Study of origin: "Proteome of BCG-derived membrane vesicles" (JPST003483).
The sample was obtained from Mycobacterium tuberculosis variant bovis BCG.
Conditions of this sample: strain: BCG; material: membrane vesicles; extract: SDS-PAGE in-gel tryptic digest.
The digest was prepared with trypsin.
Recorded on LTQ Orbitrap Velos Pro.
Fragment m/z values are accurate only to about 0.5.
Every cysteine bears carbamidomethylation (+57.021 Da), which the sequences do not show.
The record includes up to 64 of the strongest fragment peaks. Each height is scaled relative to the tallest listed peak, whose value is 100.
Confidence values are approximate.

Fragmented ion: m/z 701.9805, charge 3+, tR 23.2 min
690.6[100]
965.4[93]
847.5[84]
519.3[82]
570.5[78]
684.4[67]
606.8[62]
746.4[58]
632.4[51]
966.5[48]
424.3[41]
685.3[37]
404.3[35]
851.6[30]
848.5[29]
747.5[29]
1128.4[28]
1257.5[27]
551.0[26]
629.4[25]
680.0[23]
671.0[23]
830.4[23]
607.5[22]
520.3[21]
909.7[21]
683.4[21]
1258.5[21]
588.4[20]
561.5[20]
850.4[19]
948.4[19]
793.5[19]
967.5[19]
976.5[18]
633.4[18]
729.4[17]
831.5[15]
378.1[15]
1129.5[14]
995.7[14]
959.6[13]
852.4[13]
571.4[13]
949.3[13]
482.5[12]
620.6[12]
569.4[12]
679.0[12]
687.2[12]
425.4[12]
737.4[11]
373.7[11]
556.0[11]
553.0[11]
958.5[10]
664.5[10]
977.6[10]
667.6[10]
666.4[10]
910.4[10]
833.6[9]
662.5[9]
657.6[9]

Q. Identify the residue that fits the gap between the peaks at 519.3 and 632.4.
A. The two peaks differ by 113.1; this matches leucine or isoleucine (L/I), residue mass 113.1.

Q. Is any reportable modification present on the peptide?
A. Modifications to report: none.

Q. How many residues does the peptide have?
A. The peptide is 17 residues long.

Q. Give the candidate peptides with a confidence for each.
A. NGDDREYDYETNIDTKR
Certainty: 99%

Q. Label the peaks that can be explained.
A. 404.3 = y3+, 519.3 = y4+, 632.4 = y5+, 746.4 = y6+, 373.7 = y6++, 847.5 = y7+, 424.3 = y7++, 976.5 = y8+, 570.5 = y9++, 909.7 = y14++, 606.8 = y14+++, 995.7 = y16++, 687.2 = b6+, 850.4 = b7+, 1128.4 = b9+, 1257.5 = b10+, 629.4 = b10++, 680.0 = b11++, 793.5 = b13++, 729.4 = y6-NH3+, 830.4 = y7-NH3+, 965.4 = b8+ or b16++, 520.3 = y4+ M+1, 633.4 = y5+ M+1, 747.5 = y6+ M+1, 831.5 = y7-NH3+ M+1, 848.5 = y7+ M+1, 977.6 = y8+ M+1, 1129.5 = b9+ M+1, 1258.5 = b10+ M+1

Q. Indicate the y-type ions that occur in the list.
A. y3, y4, y5, y6, y7, y8, y9, y14 and y16.

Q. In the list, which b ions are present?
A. b6, b7, b9, b10, b11 and b13.

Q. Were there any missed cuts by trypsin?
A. 2 in total, after R5 and K16.